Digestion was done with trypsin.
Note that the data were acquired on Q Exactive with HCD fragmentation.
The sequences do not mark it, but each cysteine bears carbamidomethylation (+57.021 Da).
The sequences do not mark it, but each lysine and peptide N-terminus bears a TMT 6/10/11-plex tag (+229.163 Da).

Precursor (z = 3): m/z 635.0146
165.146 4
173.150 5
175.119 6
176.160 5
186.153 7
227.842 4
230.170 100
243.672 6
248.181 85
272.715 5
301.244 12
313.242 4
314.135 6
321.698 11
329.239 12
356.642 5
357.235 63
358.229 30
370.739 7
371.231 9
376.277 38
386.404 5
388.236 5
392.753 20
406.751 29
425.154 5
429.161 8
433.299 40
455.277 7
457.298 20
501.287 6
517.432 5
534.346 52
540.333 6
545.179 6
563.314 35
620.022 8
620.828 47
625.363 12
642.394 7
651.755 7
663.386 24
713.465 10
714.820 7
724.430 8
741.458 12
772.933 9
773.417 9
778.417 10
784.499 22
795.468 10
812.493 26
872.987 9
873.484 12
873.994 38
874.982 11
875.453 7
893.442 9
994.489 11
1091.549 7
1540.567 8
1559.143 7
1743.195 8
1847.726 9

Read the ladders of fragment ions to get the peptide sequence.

Precursor m/z 635.0146 at 3+ works out to 1902.022 Da neutral mass.

y ladder (C-terminus first), start = water + proton (19.018):
y1 376.277: +357.259 = K(+229.16)
y2 433.299: +57.022 = G
y3 534.346: +101.047 = T
y4 663.386: +129.040 = E
y5 778.417: +115.031 = D
y6 893.442: +115.025 = D
y7 994.489: +101.047 = T
y8 1091.549: +97.060 = P
Going from the last y ion to the whole peptide (MH+): 811.48 = a gap of unknown composition

Series: b; read from: N-terminus; start: a proton (1.007):
b(n) 642.394: +641.387 = a gap of unknown composition
b(n) 741.458: +99.064 = V
b(n) 812.493: +71.035 = A

Together the steps give (641.387 Da)VAPTDDETGK, with each open stretch written as its mass.

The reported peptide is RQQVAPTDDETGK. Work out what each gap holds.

The gap of 641.387 is [+229.1629]-RQQ, calculated 641.381.
The whole peptide comes to 1902.021 Da, against 1902.022 measured.

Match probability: 99%
Annotation: intact tag = 230.170 | y3 = 534.346 | b9^2 = 620.828 | y2 = 433.299 | y1 = 376.277 | b8^2 = 563.314 | b5^2 = 406.751 | b5 = 812.493 | y4 = 663.386 | a5 = 784.499 | b4 = 741.458 | b3-NH3 = 625.363 | b3^2 = 321.698 | y7 = 994.489 | y5 = 778.417 | b5-NH3 = 795.468 | a4 = 713.465 | b4^2 = 371.231 | y6 = 893.442 | PTDD internal = 429.161 | b4-NH3 = 724.430 | b3 = 642.394 | b6^2 = 455.277 | y8 = 1091.549 | PTD internal = 314.135